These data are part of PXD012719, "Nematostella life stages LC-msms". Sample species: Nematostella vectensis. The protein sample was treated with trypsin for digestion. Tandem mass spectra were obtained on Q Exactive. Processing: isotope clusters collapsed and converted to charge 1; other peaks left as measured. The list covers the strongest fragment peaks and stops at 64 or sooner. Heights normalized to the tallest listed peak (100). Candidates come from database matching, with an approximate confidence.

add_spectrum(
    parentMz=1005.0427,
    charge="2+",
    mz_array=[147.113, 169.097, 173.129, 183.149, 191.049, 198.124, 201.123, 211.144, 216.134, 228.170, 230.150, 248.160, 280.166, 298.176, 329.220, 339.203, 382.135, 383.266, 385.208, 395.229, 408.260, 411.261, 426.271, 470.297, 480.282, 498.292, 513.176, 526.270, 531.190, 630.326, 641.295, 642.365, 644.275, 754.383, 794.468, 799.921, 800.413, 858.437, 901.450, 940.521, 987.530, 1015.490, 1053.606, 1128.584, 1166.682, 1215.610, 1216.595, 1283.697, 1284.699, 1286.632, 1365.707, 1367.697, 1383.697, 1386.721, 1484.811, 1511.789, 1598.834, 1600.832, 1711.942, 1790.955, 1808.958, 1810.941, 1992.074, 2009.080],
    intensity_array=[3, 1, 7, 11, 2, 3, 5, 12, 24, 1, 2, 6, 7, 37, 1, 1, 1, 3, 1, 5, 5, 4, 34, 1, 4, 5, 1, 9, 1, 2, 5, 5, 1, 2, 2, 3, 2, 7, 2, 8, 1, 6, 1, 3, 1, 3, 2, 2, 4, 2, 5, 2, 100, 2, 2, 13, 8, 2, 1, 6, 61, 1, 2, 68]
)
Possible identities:
* SLPLSKPASINFIDMFTK, confident
Modified residues: none | Molecular formula: C93H149N21O26S | Error: +0.3 ppm | Matched intensity: 88% | Bond coverage: 16 of 17 | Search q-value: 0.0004 | From protein: BRO1 domain-containing protein (NEMVEDRAFT_v1g181204, A7RRP2) | Organism: Nematostella vectensis | Neutral mass: 2008.071 Da | Residues the ladder does not order: S1-L2
Peaks accounted for:
y1: 147.113
internal PA: 169.097
a2: 173.129
internal LP-CO: 183.149
internal SK-H2O: 198.124
b2: 201.123
internal LP: 211.144
internal SK: 216.134
y2-H2O: 230.150
y2: 248.160
b3-H2O: 280.166
b3: 298.176
internal LSK: 329.220
a4: 383.266
y3: 395.229
b4: 411.261
internal PLSK: 426.271
a5: 470.297
b5-H2O: 480.282
b5: 498.292
y4: 526.270
internal PASINF: 630.326
y5: 641.295
y6: 754.383
b8: 794.468
y14++: 799.921
y7: 901.450
y8: 1015.490
y9: 1128.584
y10: 1215.610
y11: 1286.632
y12: 1383.697
y13: 1511.789
y14: 1598.834
y16-H2O: 1790.955
y16: 1808.958
precursor: 2009.080